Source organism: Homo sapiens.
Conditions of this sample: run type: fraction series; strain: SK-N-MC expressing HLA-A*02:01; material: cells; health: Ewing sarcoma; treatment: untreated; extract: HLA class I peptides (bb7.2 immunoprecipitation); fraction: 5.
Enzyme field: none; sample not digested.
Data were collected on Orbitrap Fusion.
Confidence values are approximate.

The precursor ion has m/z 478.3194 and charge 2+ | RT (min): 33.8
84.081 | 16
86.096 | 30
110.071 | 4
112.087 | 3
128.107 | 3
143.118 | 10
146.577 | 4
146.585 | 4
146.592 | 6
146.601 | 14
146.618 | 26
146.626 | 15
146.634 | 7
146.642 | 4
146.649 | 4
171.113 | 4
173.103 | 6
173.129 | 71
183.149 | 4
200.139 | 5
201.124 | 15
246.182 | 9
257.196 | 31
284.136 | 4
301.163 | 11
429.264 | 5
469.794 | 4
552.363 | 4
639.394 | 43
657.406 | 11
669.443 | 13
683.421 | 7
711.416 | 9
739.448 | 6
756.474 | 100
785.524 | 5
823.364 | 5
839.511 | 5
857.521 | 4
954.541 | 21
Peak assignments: 86.096 is imm. L/I | 84.081 is imm. K-NH3 | 143.118 is a2+ | 246.182 is y2+ | 785.524 is y7+ | 171.113 is b2+
Matches: {"AVNIIAKKV": "85%"}
Modified residues: none
Calculated mass: 954.6226 Da
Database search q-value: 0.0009
Protein: Antizyme inhibitor 1 (AZIN1, O14977)
Protein positions: 284-292
Taxon: Homo sapiens
Residues whose order the peaks leave open: A1-V2, N3-K7, K8-V9
Another precursor seems to contribute: SLSGRPLKV, charge 2, m/z 478.80; its peaks: 201.124 is b2+ | 669.443 is y6+ | 711.416 is b7+ | 756.474 is y7+ | 839.511 is b8+